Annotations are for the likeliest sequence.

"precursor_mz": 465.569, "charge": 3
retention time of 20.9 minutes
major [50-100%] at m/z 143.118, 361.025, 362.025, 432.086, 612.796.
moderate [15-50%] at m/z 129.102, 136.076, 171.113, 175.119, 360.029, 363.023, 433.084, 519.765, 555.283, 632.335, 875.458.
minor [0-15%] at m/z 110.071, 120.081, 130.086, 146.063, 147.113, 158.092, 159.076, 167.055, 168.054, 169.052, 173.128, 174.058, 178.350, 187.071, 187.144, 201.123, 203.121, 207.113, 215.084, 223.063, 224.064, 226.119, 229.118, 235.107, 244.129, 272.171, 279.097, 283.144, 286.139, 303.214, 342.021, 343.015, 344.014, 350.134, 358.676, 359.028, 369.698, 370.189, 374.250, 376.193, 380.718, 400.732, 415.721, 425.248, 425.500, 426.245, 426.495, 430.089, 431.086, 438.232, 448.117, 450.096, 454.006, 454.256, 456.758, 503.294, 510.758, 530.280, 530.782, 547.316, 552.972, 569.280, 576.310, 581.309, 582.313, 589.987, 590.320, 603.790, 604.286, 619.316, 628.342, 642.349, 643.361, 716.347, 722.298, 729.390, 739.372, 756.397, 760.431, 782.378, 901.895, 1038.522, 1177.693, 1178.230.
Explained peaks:
* 175.12 = y1 +R
* 303.21 = y2 +K
* 374.25 = y3 +A
* 503.29 = y4 +E
* 632.34 = y5 +E
* 760.43 = y6 +K
* 380.72 = y6 2+
* 875.46 = y7 +D
* 438.23 = y7 2+
* 1038.52 = y8 +Y
* 519.77 = y8 2+
* 555.28 = y9 2+ +A
* 612.80 = y10 2+ +D
* 171.11 = b2 +GL
* 286.14 = b3 +D
* 158.09 = y1-NH3
* 510.76 = y8-H2O 2+
* 603.79 = y10-H2O 2+
* 604.29 = y10-NH3 2+
* 143.12 = a2
* 159.08 = int(DA-CO)
* 187.07 = int(DA)
* 201.12 = int(LD-CO)
* 207.11 = int(AY-CO)
* 229.12 = int(LD)
* 235.11 = int(AY)
* 244.13 = int(DK)
* 279.10 = int(YD)
* 350.13 = int(DAY)
* 136.08 = imm Y
Leading candidate: GLDAYDKEEAKR, 0.99
Chemical formula: C59H95N17O22; Monoisotopic mass: 1393.6838 Da; Intensity explained: 46%; Cleavages seen: 10 of 11; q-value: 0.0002; Taxon: Phaffia rhodozyma; Measured neutral mass: 1393.685 Da

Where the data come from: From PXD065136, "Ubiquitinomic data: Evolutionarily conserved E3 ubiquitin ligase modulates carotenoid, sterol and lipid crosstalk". Sample source (organism): Phaffia rhodozyma. Proteins were extracted from 12 h cultures in urea buffer, alkylated with iodoacetamide, digested with trypsin and desalted on C18. K-ε-GG peptides were enriched by antibody. Analysis used nanoLC C18 on a Q Exactive HF-X in positive mode, DDA top20 with HCD. Conditions of this sample: strain: CBS 6938; material: cells; time: 12 h culture; extract: K-ε-GG ubiquitin remnant peptide enrichment. Protein cleavage by trypsin. Spectra were acquired by HCD fragmentation; the instrument was Q Exactive HF-X.